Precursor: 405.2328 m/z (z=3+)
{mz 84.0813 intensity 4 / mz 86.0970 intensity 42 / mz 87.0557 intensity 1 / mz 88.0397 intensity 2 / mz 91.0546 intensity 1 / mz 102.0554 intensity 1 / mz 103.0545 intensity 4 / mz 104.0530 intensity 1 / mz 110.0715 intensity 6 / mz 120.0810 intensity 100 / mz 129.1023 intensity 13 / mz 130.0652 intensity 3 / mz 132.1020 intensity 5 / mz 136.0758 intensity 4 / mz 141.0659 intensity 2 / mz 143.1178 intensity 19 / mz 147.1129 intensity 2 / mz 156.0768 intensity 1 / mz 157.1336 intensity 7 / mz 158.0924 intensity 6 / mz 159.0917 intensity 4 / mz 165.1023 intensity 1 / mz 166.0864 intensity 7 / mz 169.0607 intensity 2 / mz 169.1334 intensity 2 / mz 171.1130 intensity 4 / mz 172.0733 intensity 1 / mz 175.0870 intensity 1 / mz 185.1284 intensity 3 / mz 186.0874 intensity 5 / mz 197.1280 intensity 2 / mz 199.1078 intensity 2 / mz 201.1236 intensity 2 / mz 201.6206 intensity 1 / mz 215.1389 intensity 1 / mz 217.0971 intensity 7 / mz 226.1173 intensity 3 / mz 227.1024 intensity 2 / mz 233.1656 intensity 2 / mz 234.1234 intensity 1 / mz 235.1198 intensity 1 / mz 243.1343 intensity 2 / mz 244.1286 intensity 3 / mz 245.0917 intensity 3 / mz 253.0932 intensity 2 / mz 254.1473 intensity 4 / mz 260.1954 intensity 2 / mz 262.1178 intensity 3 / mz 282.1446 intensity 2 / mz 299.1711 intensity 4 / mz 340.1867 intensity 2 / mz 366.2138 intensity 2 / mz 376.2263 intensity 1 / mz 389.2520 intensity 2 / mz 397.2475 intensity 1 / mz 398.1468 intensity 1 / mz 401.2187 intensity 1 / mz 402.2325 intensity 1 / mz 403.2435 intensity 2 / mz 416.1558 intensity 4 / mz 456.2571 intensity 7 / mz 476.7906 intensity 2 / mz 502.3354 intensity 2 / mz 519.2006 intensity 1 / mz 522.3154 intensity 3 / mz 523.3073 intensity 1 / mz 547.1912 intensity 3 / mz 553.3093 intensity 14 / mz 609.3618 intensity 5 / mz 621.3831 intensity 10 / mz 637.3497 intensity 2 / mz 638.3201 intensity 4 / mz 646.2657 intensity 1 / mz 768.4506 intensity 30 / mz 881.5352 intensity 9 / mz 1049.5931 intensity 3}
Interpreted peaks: 86.0970: imm(L/I), 87.0557: imm(N), 110.0715: imm(H), 120.0810: imm(F), 132.1020: y1, 157.1336: int. AL-CO, 158.0924: int. NA-CO, 185.1284: int. AL, 186.0874: int. NA, 234.1234: a2, 235.1198: int. PH, 245.0917: b2-NH3, 262.1178: b2, 299.1711: int. NAL, 366.2138: y3, 403.2435: int. FVR, 476.7906: y8^2, 522.3154: y4, 621.3831: y5, 768.4506: y6, 881.5352: y7, 1049.5931: y9-NH3
First choice: FNALFVRPHI
Conf.: 99%
Close rivals: none found
Formula: C59H88N16O12 | Monoisotopic mass: 1212.6768 Da | Mass error: -0.2 ppm | Intensity explained: 59% | Protein: Dynein heavy chain, cytoplasmic (NEMVEDRAFT_v1g241316, A7RXA1)

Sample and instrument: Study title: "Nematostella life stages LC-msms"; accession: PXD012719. The sample was sourced from Nematostella vectensis. Proteins were digested with trypsin. Data acquired on Q Exactive. Fragment peaks have been charge-reduced to 1+ wherever their charge could be determined.